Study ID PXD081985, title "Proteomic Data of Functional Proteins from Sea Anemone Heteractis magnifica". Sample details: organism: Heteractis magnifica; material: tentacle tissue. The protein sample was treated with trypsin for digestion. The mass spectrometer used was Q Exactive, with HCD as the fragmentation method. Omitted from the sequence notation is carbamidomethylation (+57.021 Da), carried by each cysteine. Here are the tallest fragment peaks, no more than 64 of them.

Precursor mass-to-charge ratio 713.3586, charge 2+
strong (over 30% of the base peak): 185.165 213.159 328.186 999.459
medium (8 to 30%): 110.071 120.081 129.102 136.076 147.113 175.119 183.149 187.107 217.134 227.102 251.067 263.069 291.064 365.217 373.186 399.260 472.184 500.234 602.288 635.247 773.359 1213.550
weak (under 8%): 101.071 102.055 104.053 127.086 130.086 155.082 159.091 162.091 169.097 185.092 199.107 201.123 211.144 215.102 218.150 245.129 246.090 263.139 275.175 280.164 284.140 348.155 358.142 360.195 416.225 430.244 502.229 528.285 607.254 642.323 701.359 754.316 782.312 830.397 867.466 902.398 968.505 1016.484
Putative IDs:
* LVDVPEMNYFAK - 0.99
Mods: none | Molecular formula: C66H100N14O19S | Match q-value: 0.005 | Observed mass: 1424.703 Da | Residues whose order the peaks leave open: L1-V2
Fragment assignments: 102.06 (imm E) | 104.05 (imm M) | 120.08 (imm F) | 129.10 (y1-H2O+) | 130.09 (y1-NH3+) | 136.08 (imm Y) | 147.11 (y1+) | 185.17 (a2+) | 187.11 (internal-VD-CO) | 199.11 (internal-PE-CO) | 201.12 (y2-NH3+) | 213.16 (b2+) | 215.10 (internal-VD) | 218.15 (y2+) | 227.10 (internal-PE) | 246.09 (internal-MN) | 328.19 (b3+) | 358.14 (internal-PEM) | 365.22 (y3+) | 472.18 (internal-PEMN) | 500.23 (y8++) | 528.29 (y4+) | 635.25 (internal-PEMNY) | 642.32 (y5+) | 773.36 (y6+) | 782.31 (internal-PEMNYF) | 902.40 (y7+) | 999.46 (y8+) | 1213.55 (y10+)